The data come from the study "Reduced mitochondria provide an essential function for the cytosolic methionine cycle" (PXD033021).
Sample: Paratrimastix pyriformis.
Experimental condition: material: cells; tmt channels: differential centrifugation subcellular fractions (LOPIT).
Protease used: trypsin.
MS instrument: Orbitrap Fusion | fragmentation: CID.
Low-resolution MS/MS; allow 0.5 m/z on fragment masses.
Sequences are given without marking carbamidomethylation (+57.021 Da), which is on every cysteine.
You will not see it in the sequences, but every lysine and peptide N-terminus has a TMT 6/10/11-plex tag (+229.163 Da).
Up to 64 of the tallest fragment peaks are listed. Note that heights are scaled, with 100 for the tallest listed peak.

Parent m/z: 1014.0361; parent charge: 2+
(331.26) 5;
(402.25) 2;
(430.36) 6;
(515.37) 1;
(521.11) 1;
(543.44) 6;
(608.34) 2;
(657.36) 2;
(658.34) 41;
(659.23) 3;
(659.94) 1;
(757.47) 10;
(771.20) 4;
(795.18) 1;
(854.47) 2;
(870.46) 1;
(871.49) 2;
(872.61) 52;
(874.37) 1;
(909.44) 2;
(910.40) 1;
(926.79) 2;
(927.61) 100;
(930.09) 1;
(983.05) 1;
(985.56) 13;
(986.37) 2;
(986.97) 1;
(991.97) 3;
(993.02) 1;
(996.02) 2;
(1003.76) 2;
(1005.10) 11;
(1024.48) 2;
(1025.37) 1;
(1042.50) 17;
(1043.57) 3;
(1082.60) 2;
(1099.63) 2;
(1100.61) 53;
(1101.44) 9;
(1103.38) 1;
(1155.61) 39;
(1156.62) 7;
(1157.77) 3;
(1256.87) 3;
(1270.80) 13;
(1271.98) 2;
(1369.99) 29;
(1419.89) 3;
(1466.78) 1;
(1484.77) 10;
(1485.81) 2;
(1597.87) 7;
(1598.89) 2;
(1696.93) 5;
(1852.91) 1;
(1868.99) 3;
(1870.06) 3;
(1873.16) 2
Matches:
1. TVLDVDLN[Deamidated]GVYSAQFR, near certain, 99%
Calculated monoisotopic mass: 2026.0574 Da
Error: +0.1 ppm
Bonds covered: 10 of 15
Precursor neutral mass: 2026.058 Da
Ion assignments: 331.26 b1+; 430.36 b2+; 543.44 b3+; 608.34 y5+; 658.34 b4+; 659.23 b4+ iso1; 757.47 b5+; 771.20 y6+; 872.61 b6+; 927.61 y8+; 985.56 b7+; 986.37 b7+ iso1; 1005.10 p-H2O++; 1042.50 y9+; 1043.57 y9+ iso1; 1082.60 b8-H2O+; 1100.61 b8+; 1101.44 b8+ iso1; 1155.61 y10+; 1156.62 y10+ iso1; 1256.87 b10+; 1270.80 y11+; 1271.98 y11+ iso1; 1369.99 y12+; 1419.89 b11+; 1484.77 y13+; 1485.81 y13+ iso1; 1597.87 y14+; 1598.89 y14+ iso1; 1696.93 y15+